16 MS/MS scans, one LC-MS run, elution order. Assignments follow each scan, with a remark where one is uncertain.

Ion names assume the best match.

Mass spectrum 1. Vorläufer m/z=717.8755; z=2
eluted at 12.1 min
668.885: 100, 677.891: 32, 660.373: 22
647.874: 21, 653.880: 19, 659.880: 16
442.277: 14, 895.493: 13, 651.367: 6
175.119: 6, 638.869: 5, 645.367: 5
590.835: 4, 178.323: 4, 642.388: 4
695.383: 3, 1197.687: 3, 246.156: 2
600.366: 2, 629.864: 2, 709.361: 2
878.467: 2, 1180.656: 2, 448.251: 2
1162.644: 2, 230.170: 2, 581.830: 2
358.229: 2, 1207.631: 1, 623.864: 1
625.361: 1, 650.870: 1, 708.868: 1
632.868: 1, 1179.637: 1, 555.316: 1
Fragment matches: p-H3PO4++ 668.885, y4 442.277, b6-H3PO4 895.493, y1 175.119, b3 642.388, y7-H3PO4 695.383, y2 246.156, p-NH3++ 709.361, b6-H3PO4++ 448.251, b9-H3PO4 1162.644, cleaved tag 230.170, b9-H3PO4++ 581.830, b1 358.229, b3-NH3 625.361, p-H2O++ 708.868
Peptide: [TMT6plex]-QQRPSS[Phospho]PVAR
ID confidence: 0.95
Next best: none close
PTMs: a TMT 6/10/11-plex tag on the N-terminus and phosphorylation on S6 | Measured neutral mass: 1433.736 Da

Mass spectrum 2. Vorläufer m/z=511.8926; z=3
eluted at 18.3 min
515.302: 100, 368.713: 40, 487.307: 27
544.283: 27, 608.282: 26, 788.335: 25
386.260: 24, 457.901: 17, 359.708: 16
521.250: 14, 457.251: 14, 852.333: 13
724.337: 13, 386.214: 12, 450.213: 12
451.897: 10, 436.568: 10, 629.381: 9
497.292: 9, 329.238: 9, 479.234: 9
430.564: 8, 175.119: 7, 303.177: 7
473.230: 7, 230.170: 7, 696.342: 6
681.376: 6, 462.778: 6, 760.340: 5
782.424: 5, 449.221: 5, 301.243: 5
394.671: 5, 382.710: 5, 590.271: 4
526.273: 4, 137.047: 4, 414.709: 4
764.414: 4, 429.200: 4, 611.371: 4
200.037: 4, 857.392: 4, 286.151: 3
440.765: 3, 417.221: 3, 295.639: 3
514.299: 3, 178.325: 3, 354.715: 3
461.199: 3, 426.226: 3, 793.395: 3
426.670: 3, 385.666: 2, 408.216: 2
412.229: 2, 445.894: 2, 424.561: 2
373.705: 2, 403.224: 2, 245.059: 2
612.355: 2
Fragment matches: b3 515.302, a3 487.307, y5-CH4SO 544.283, y5 608.282, b2 386.260, y4 521.250, y4-CH4SO 457.251, y3-CH4SO 386.214, y3 450.213, b3-H2O 497.292, b1 329.238, p-H3PO4+++ 479.234, y1 175.119, y2 303.177, cleaved tag 230.170, b5-H3PO4 681.376, a1 301.243, y5-H2O 590.271, y2-NH3 286.151, y5-H2O++ 295.639, y8-H3PO4++ 461.199, b4 612.355
Peptide: [TMT6plex]-VGEPS[Phospho]M[Oxidation]SAM[Oxidation]QR
ID confidence: 0.95
Next best: none close
PTMs: a TMT 6/10/11-plex tag on the N-terminus, phosphorylation on S5, oxidation on M6 and oxidation on M9 | Measured neutral mass: 1532.656 Da

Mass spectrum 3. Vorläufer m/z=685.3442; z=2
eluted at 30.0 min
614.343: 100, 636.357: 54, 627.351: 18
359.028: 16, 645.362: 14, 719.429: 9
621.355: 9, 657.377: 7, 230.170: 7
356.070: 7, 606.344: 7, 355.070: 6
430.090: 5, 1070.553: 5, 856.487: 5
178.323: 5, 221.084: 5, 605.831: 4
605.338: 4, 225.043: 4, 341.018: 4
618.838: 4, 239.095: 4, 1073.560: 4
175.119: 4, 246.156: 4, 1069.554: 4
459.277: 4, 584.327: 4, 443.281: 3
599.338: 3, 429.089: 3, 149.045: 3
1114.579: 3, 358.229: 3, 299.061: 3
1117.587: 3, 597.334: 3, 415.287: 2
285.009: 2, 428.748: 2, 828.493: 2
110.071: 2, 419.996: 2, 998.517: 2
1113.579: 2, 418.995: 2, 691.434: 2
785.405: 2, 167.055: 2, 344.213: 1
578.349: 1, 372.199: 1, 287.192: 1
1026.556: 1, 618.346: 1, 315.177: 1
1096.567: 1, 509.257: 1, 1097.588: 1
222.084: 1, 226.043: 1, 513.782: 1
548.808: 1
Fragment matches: p-H3PO4++ 636.357, b5 719.429, cleaved tag 230.170, b4 606.344, b6 856.487, y1 175.119, y2 246.156, b3 443.281, a3 415.287, b6++ 428.748, a6 828.493, imm(H) 110.071, a5 691.434, b2 344.213, a4 578.349, b1 287.192, b8-H3PO4 1026.556, y3-H3PO4 315.177, b9-H3PO4 1097.588, b8-H3PO4++ 513.782
Peptide: [TMT6plex]-GGVYLHTS[Phospho]AR
ID confidence: 0.90
Next best: [TMT6plex]-GGVYLHT[Phospho]SAR - 0.05
Too few site-determining ions to place the modification firmly.
PTMs: a TMT 6/10/11-plex tag on the N-terminus and phosphorylation on S8 | Measured neutral mass: 1368.674 Da

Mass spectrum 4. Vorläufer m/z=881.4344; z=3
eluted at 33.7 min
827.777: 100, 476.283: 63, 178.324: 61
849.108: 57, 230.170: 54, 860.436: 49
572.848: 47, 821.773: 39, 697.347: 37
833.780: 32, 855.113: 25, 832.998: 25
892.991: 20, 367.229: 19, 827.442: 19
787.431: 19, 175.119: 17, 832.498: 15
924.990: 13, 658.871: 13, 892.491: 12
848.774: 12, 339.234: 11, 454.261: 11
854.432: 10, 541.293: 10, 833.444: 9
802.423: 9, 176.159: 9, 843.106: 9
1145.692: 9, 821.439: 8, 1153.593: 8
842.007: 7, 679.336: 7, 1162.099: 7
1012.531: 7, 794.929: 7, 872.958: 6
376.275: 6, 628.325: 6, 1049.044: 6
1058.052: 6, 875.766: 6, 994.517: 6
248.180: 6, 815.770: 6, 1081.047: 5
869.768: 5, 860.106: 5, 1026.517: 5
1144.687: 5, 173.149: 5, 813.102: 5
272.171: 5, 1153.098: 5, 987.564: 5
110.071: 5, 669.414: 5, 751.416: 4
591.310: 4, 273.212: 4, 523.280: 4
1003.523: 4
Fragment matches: y4 476.283, cleaved tag 230.170, y8++ 572.848, b5-H3PO4 697.347, b1 367.229, y7 787.431, y1 175.119, p-H3PO4+++ 848.774, a1 339.234, b2 454.261, b3 541.293, b4 628.325, p-NH3+++ 875.766, p-CH4SO+++ 860.106, y8 1144.687, imm(H) 110.071, int DK[TMT6plex]PV 669.414, y5 591.310, b3-H2O 523.280
Peptide: [TMT6plex]-HSSSS[Phospho]PVSGTM[Oxidation]DK[TMT6plex]PVDLSTR
ID confidence: 0.90
Next best: [TMT6plex]-HSSSSPVS[Phospho]GTM[Oxidation]DK[TMT6plex]PVDLSTR - 0.05
Too few site-determining ions to place the modification firmly.
PTMs: a TMT 6/10/11-plex tag on the N-terminus, phosphorylation on S5, oxidation on M11 and a TMT 6/10/11-plex tag on K13 | Measured neutral mass: 2641.281 Da

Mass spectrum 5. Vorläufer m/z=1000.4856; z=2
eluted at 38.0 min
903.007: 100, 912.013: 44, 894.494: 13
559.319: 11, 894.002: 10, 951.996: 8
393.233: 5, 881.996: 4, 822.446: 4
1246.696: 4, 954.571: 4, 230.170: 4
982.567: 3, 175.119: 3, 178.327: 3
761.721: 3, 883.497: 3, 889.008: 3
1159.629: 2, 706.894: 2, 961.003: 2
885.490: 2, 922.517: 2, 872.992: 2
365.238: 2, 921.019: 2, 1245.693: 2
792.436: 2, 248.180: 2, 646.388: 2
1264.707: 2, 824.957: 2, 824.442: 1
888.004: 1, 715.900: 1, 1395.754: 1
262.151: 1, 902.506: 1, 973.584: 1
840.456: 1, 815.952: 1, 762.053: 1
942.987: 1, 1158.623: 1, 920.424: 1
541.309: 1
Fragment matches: y5 559.319, b1 393.233, y8-H3PO4 822.446, cleaved tag 230.170, b7-H3PO4 982.567, y1 175.119, b6-H3PO4 883.497, a1 365.238, b3 646.388, y2 262.151, y8 920.424, y5-H2O 541.309
Peptide: [TMT6plex]-YPRPAS[Phospho]VPPS[Phospho]PSLSR
ID confidence: 0.90
Next best: none close
PTMs: a TMT 6/10/11-plex tag on the N-terminus, phosphorylation on S6 and phosphorylation on S10 | Measured neutral mass: 1998.957 Da

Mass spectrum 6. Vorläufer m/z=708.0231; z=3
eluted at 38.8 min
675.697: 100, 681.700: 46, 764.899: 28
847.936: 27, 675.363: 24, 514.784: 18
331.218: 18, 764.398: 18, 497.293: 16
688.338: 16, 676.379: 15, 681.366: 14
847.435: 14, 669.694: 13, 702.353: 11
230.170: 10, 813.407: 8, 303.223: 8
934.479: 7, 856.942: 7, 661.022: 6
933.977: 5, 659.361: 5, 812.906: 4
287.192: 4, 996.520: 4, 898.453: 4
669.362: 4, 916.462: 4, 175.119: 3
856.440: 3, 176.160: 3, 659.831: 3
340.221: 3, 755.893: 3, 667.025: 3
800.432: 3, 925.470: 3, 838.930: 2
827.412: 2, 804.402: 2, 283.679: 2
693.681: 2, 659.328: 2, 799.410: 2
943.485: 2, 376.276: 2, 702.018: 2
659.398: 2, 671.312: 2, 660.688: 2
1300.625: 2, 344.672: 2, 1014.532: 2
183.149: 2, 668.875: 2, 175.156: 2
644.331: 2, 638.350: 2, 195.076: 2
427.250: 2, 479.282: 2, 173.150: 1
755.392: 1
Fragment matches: y16++ iso1 764.899, y18-H3PO4++ iso1 847.936, p-H3PO4+++ 675.363, y11++ 514.784, b1 331.218, y16++ 764.398, b3-H3PO4 497.293, y8 688.338, y18-H3PO4++ 847.435, p-NH3+++ 702.353, cleaved tag 230.170, a1 303.223, b8-H3PO4 996.520, y10-NH3 898.453, y1 175.119, y14++ iso1 659.831, y9-NH3 827.412, y14++ 659.328, p-H2O+++ 702.018, y8-NH3 671.312, y14-NH3 1300.625, y8++ 344.672, b11-H3PO4++ 668.875, y16-H2O++ 755.392
Peptide: [TMT6plex]-TPS[Phospho]PISSDLARPGAGSSGR
ID confidence: 0.90
Next best: none close
PTMs: a TMT 6/10/11-plex tag on the N-terminus and phosphorylation on S3 | Measured neutral mass: 2121.047 Da

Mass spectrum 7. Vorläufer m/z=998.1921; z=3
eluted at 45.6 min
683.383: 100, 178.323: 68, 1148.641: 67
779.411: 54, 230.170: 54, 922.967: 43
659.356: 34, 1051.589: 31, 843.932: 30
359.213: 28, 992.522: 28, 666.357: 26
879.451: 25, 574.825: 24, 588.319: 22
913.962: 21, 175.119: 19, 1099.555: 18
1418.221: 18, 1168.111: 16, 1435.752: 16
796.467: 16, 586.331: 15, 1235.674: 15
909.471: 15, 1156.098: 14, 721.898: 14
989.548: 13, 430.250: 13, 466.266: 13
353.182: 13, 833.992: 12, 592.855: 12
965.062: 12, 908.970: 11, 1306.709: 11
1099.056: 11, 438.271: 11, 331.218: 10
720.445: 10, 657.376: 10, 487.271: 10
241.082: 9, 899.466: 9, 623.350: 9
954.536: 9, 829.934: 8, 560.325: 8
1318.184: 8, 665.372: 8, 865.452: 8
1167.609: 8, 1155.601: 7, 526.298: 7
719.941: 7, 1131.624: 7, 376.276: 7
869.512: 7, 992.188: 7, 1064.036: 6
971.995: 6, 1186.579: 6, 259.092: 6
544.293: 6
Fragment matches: y7 683.383, y12 1148.641, b11++ 779.411, cleaved tag 230.170, b14++ 922.967, b5 659.356, y11 1051.589, b12++ 843.932, b1 359.213, p-NH3+++ 992.522, y7-NH3 666.357, b13++ 879.451, y12++ 574.825, b4 588.319, b14-H2O++ 913.962, y1 175.119, b18++ iso1 1099.555, y21++ iso1 1168.111, y15 1435.752, y8 796.467, y6 586.331, y13 1235.674, b19++ iso1 1156.098, b10++ 721.898, b2 430.250, int PPSAL 466.266, int ASPP 353.182, b8++ 592.855, y14 1306.709, b18++ 1099.056, a1 331.218, b9++ 657.376, b3 487.271, int EE-H2O 241.082, int PAK[TMT6plex]EED 899.466, y10 954.536, a4 560.325, y7-H2O 665.372, y21++ 1167.609, b19++ 1155.601, y11++ 526.298, y12-NH3 1131.624, p-H2O+++ 992.188, int EE 259.092
Peptide: [TMT6plex]-EAGTAPAK[TMT6plex]EEDEASPPSALPPGLGSR
ID confidence: 0.99
Next best: none close
PTMs: a TMT 6/10/11-plex tag on the N-terminus and a TMT 6/10/11-plex tag on K8 | Measured neutral mass: 2991.554 Da

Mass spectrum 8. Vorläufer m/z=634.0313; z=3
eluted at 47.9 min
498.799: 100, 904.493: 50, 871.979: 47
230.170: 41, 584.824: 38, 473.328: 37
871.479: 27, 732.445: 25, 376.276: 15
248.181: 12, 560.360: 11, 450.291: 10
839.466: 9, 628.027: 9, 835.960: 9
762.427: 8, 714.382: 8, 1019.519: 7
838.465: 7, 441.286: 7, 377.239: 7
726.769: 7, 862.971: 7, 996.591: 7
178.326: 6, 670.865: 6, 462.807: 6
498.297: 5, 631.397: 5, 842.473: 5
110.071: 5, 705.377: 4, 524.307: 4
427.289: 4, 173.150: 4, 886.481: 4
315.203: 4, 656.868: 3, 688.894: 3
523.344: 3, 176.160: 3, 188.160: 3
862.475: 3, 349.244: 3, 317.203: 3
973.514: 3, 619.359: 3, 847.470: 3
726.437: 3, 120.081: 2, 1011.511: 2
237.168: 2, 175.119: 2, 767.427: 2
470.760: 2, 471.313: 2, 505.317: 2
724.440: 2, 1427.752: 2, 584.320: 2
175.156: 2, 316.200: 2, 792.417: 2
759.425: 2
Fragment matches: cleaved tag 230.170, y2 473.328, y1 376.276, y3 560.360, p-H2O+++ 628.027, b11++ 714.382, b10++ 670.865, b11-H2O++ 705.377, y2++ 237.168, b11 1427.752
Peptide: [TMT6plex]-RSSPGNLRDQSPK[TMT6plex]
ID confidence: 0.90
Next best: none close
PTMs: a TMT 6/10/11-plex tag on the N-terminus and a TMT 6/10/11-plex tag on K13 | Measured neutral mass: 1899.072 Da

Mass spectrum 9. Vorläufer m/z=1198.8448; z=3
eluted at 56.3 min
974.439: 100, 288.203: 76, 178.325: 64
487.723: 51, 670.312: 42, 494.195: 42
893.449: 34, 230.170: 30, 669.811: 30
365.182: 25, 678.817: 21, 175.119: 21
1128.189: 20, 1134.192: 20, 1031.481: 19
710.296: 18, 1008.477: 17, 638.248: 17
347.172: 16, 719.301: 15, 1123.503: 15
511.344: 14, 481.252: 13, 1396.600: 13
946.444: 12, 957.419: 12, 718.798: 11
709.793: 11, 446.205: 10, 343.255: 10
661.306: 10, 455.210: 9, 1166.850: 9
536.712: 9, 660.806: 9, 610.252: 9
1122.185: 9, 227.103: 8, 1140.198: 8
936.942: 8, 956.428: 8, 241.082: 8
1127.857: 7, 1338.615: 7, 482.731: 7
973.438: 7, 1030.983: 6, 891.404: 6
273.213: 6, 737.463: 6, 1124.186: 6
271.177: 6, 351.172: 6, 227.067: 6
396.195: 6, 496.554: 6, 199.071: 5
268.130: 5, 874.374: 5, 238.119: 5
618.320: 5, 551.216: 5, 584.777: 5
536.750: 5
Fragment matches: b7-H3PO4 974.439, y2 288.203, b7-H3PO4++ 487.723, b2 494.195, y7 893.449, cleaved tag 230.170, y6-NH3++ 365.182, y1 175.119, y8 1008.477, b4 638.248, b11-H3PO4++ iso1 719.301, y9 1123.503, y12 1396.600, b11-H3PO4++ 718.798, b6++ 446.205, b7++ 536.712, a4 610.252, y19++ 1030.983, b6 891.404, y2-NH3 271.177, a1 351.172, b6-NH3 874.374, y5 618.320, b3 551.216, b9-H3PO4++ 584.777
Peptide: [TMT6plex]-C[Methylthio]DGSPRT[Phospho]PPST[Phospho]PPATANLSADDDFQNTDLR
ID confidence: 0.65
Next best: [TMT6plex]-C[Methylthio]DGSPRT[Phospho]PPS[Phospho]TPPATANLSADDDFQNTDLR - 0.15; [TMT6plex]-C[Methylthio]DGSPRT[Phospho]PPSTPPAT[Phospho]ANLSADDDFQNTDLR - 0.10
Too few site-determining ions to place the modification firmly.
Measured neutral mass: 3593.513 Da

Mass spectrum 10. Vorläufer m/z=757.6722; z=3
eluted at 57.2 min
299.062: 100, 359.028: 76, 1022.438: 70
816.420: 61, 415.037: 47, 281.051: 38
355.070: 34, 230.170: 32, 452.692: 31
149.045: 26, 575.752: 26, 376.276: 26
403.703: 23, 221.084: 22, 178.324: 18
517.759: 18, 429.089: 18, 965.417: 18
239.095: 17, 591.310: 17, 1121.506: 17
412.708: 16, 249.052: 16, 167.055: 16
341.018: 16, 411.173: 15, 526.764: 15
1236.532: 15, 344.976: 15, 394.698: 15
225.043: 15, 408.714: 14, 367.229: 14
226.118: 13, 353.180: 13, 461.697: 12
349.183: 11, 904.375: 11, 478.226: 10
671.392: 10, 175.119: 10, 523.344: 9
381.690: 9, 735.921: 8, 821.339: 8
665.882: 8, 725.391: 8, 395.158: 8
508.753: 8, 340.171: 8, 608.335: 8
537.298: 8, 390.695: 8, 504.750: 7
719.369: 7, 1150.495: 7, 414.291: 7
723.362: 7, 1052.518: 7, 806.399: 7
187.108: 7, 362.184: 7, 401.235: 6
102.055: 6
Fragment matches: y9 1022.438, y7 816.420, cleaved tag 230.170, b6-H2O++ 452.692, b8++ 575.752, y8 965.417, y5 591.310, y10 1121.506, b6-H3PO4++ 412.708, b5++ 411.173, b8-H3PO4++ 526.764, y11 1236.532, y7++ 408.714, b1 367.229, b6++ 461.697, y3 349.183, b6-H2O 904.375, y4 478.226, y1 175.119, b5 821.339, b4-H3PO4 608.335, b3-H3PO4 537.298, y6 719.369, b8 1150.495, b5-H3PO4 723.362, b8-H3PO4 1052.518, b5-H3PO4++ 362.184, imm(E) 102.055
Peptide: [TMT6plex]-HTS[Phospho]ADTLDVGC[Methylthio]PQLESSR
ID confidence: 0.55
Next best: [TMT6plex]-HT[Phospho]SADTLDVGC[Methylthio]PQLESSR - 0.40
Too few site-determining ions to place the modification firmly.
Measured neutral mass: 2269.995 Da

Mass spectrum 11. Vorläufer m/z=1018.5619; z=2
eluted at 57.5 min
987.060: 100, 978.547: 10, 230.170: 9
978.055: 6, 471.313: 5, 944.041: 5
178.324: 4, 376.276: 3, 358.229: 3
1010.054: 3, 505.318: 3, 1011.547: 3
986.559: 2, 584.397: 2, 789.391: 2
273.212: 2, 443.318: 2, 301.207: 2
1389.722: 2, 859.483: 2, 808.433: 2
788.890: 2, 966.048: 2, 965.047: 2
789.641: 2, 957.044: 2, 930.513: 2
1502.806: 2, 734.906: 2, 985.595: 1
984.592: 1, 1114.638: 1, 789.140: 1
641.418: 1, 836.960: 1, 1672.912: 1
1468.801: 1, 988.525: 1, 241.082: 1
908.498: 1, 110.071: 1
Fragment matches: cleaved tag 230.170, b3 471.313, y1 376.276, b2 358.229, p-NH3++ 1010.054, y2 505.318, p-CH4SO++ 986.559, b4 584.397, a1 273.212, a3 443.318, b1 301.207, y5-CH4SO 859.483, b8 iso1 985.595, b8 984.592, b5 641.418, y6-CH4SO 988.525
Peptide: [TMT6plex]-AGLLGTLEEM[Oxidation]RDEK[TMT6plex]
ID confidence: 0.90
Next best: none close
PTMs: a TMT 6/10/11-plex tag on the N-terminus, oxidation on M10 and a TMT 6/10/11-plex tag on K14 | Measured neutral mass: 2035.109 Da

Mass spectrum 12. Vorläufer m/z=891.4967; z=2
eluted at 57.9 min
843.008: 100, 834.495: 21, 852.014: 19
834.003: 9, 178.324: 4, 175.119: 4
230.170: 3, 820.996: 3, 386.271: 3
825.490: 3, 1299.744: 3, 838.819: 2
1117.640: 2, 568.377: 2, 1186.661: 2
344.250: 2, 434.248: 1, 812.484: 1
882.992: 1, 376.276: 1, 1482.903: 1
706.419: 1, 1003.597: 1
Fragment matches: y1 175.119, cleaved tag 230.170, b1 386.271, b3-H3PO4 568.377, p-NH3++ 882.992
Peptide: [TMT6plex]-RLS[Phospho]NVSLTGLGTVR
ID confidence: 0.35
Next best: [TMT6plex]-RLSNVS[Phospho]LTGLGTVR - 0.15; [TMT6plex]-RLSNVSLT[Phospho]GLGTVR - 0.05
Too few site-determining ions to place the modification firmly.
Measured neutral mass: 1780.979 Da

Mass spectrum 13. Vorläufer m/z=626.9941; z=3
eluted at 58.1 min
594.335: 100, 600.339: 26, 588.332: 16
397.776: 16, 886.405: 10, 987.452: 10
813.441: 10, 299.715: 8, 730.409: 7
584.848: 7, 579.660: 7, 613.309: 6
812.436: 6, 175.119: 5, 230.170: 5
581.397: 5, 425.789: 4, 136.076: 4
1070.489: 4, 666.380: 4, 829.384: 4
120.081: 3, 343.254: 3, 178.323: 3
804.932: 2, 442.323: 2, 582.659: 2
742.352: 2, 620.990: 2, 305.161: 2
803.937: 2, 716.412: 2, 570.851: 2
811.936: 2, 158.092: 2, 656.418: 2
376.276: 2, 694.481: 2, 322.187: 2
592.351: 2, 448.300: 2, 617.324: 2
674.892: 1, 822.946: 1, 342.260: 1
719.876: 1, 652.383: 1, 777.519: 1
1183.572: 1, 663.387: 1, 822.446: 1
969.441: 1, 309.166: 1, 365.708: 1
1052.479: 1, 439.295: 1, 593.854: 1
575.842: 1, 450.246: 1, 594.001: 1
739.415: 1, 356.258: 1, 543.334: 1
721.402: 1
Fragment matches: p-H3PO4+++ 594.335, b5-H3PO4++ 397.776, y7 886.405, y8 987.452, b3++ 299.715, b11-H3PO4++ 730.409, b9-H3PO4++ 584.848, y4 613.309, y1 175.119, cleaved tag 230.170, b3-NH3 581.397, imm(Y) 136.076, y9-H3PO4 1070.489, b10-H3PO4++ 666.380, y6 829.384, imm(F) 120.081, b1 343.254, b2 442.323, y5 742.352, p-H2O+++ 620.990, y2-NH3 305.161, b12-H3PO4++ 803.937, y1-NH3 158.092, b4-NH3 694.481, y2 322.187, b6-H3PO4++ 448.300, y12-H3PO4++ 719.876, y10-H3PO4 1183.572, y8-H2O 969.441, y3 450.246, b4++ 356.258
Peptide: [TMT6plex]-IVRLT[Phospho]TGSEYQFR
ID confidence: 0.98
Next best: none close
PTMs: a TMT 6/10/11-plex tag on the N-terminus and phosphorylation on T5 | Measured neutral mass: 1877.960 Da

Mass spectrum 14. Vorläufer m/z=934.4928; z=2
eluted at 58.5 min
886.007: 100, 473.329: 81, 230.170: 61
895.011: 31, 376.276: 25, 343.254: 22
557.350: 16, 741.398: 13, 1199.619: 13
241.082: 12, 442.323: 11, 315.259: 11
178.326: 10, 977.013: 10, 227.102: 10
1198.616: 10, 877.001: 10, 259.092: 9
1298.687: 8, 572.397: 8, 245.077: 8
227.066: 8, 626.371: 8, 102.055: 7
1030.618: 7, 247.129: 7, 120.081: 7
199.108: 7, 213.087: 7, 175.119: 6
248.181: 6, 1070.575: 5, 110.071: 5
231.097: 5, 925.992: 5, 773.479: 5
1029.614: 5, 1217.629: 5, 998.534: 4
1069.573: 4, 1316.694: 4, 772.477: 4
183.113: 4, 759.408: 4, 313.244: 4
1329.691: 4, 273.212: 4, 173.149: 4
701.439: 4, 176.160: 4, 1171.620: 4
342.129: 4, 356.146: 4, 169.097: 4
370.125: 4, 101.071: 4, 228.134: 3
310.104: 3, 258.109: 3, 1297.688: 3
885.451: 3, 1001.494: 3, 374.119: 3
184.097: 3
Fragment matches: y2 473.329, cleaved tag 230.170, y1 376.276, b1 343.254, b3 557.350, b5-H3PO4 741.398, b10-H3PO4 iso1 1199.619, b2 442.323, a1 315.259, b10-H3PO4 1198.616, y3 572.397, b4-H3PO4 626.371, imm(E) 102.055, b9-H3PO4 iso1 1070.575, y8 1029.614, b8-H3PO4 998.534, b9-H3PO4 1069.573, y5 772.477, y4 701.439, b11-H3PO4 1297.688, b7-H3PO4 885.451
Peptide: [TMT6plex]-LVDS[Phospho]DGSLAEVPK[TMT6plex]
ID confidence: 0.90
Next best: [TMT6plex]-LVDSDGS[Phospho]LAEVPK[TMT6plex] - 0.10
Too few site-determining ions to place the modification firmly.
PTMs: a TMT 6/10/11-plex tag on the N-terminus, phosphorylation on S4 and a TMT 6/10/11-plex tag on K13 | Measured neutral mass: 1866.971 Da

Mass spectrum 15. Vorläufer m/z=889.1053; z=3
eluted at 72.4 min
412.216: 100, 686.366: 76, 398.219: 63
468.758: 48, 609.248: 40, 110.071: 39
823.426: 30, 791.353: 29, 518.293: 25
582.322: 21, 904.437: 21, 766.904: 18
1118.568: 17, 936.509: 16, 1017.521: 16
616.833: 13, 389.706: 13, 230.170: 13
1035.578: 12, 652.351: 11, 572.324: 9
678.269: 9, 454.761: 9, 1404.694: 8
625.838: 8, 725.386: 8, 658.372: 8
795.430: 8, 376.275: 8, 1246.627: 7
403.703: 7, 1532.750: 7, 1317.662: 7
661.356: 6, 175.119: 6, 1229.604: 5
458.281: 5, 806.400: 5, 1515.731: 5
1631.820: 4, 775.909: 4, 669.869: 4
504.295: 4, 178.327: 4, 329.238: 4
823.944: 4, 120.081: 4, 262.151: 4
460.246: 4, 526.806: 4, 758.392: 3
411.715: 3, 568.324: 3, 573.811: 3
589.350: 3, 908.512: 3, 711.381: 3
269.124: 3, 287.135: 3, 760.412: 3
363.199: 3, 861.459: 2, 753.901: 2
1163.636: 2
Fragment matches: b5++ 412.216, b4 686.366, b6++ 468.758, y5 609.248, imm(H) 110.071, b5 823.426, y7-H3PO4 791.353, b7++ 518.293, b8++ 582.322, y8-H3PO4 904.437, b12-H2O++ 766.904, y10-H3PO4 1118.568, b6 936.509, y9-H3PO4 1017.521, b9-H2O++ 616.833, cleaved tag 230.170, b7 1035.578, b10-H2O++ 652.351, b3 572.324, y6-H3PO4 678.269, y13-H3PO4 1404.694, b9++ 625.838, b11++ 725.386, a4 658.372, a5 795.430, y11-H3PO4 1246.627, b5-NH3++ 403.703, y14-H3PO4 1532.750, y12-H3PO4 1317.662, b10++ 661.356, y1 175.119, b2 458.281, b5-NH3 806.400, y15-H3PO4 1631.820, b12++ 775.909, b1 329.238, b13-NH3++ 823.944, y2 262.151, b6-NH3++ 460.246, b8-NH3++ 573.811, a6 908.512, int QSA-H2O 269.124, int QSA 287.135, y3 363.199, b8 1163.636
Peptide: [TMT6plex]-VENNHLVQSAQTLLLS[Phospho]PC[Methylthio]TSR
ID confidence: 0.99
Next best: none close
PTMs: a TMT 6/10/11-plex tag on the N-terminus, phosphorylation on S16 and methylthio (MMTS) blocking on C18 | Measured neutral mass: 2664.294 Da

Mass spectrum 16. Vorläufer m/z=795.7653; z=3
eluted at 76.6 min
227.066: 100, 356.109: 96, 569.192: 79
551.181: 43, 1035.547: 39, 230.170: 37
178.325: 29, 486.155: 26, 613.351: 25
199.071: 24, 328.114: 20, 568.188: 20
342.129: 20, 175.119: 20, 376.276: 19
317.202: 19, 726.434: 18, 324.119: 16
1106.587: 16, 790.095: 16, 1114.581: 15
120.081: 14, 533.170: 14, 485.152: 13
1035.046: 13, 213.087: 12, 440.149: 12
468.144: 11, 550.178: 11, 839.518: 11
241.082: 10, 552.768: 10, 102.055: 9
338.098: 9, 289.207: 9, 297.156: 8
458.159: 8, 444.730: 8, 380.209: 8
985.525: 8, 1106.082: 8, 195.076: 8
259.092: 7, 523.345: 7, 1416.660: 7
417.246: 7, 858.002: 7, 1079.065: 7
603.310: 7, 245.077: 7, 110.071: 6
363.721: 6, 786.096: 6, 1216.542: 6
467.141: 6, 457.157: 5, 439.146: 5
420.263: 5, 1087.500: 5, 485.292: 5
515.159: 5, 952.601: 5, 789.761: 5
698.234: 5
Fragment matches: cleaved tag 230.170, b4 613.351, y1 175.119, b1 317.202, b5 726.434, b18++ iso1 1106.587, p-NH3+++ 790.095, y18++ 1035.046, b6 839.518, y9++ 552.768, imm(E) 102.055, a1 289.207, int PAQ 297.156, y7++ 444.730, y6++ 380.209, b18++ 1106.082, y12-NH3 1416.660, y3 417.246, y5 603.310, y10-NH3 1216.542, y9-NH3 1087.500, b3 485.292, b7 952.601, p-H2O+++ 789.761
Peptide: [TMT6plex]-SPAQILISLESEERGELER
ID confidence: 0.99
Next best: none close
PTMs: a TMT 6/10/11-plex tag on the N-terminus | Measured neutral mass: 2384.274 Da

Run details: The sample derives from Mus musculus. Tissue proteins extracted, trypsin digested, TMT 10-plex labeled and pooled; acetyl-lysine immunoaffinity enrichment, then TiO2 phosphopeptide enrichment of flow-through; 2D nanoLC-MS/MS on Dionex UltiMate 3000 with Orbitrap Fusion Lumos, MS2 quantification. Conditions of this sample: strain: C57BL/6J; material: quadriceps muscle; extract: TiO2 phosphopeptide enrichment (acetyl-lysine flow-through); sex: male; mixed groups: young, aged, aged + Corylin, pooled reference. Proteolysis: trypsin. The spectra were recorded on Orbitrap Fusion Lumos.